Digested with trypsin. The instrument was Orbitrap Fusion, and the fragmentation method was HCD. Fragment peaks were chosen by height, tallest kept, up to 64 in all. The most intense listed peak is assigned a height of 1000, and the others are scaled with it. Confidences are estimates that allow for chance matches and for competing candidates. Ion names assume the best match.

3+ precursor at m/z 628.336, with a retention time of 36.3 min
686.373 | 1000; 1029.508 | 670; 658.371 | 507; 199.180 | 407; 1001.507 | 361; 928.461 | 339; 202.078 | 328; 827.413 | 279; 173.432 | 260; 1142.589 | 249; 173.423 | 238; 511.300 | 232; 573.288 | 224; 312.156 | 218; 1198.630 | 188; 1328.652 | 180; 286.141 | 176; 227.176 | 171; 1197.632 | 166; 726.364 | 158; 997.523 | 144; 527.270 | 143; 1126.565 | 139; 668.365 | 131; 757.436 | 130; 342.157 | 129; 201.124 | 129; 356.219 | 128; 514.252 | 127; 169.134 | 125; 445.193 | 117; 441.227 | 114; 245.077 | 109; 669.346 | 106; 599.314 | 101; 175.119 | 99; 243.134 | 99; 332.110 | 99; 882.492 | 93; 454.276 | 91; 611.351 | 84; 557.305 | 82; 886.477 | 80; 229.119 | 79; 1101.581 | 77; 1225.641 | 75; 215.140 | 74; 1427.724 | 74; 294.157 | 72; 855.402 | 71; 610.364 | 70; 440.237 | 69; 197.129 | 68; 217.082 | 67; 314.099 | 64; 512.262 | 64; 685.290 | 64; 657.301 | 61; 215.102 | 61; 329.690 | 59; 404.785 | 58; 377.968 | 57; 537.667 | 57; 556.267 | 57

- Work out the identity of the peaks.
  454.28 -> y4+, 511.30 -> y5+ +G, 658.37 -> y6+ +F, 329.69 -> y6++, 757.44 -> y7+ +V, 886.48 -> y8+ +E, 1001.51 -> y9+ +D, 1197.63 -> y11+ +PV, 599.31 -> y11++, 573.29 -> b5+, 686.37 -> b6+ +L, 882.49 -> b8+ +PV, 997.52 -> b9+ +D, 1126.57 -> b10+ +E, 1225.64 -> b11+ +V, 201.12 -> y2-NH3+, 556.27 -> b5-NH3+, 668.37 -> b6-H2O+, 669.35 -> b6-NH3+, 294.16 -> internal GHV, 312.16 -> internal PVD, 314.10 -> internal DSE-H2O, 332.11 -> internal DSE, 342.16 -> internal FGH, 441.23 -> internal VFGH, 445.19 -> internal IDSE, 1198.63 -> y11+ M+1

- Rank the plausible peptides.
  KIDSELPVDEVFGHVAK
Posterior probability: 0.99
Probably co-isolated: IIEVVDAITTTAQSHQR, charge 3, m/z 628.01; its peaks: 175.12 -> y1+, 227.18 -> b2+, 356.22 -> b3+, 440.24 -> y3+, 527.27 -> y4+, 726.36 -> y6+, 827.41 -> y7+, 928.46 -> y8+, 1029.51 -> y9+, 1142.59 -> y10+, 1328.65 -> y12+, 1427.72 -> y13+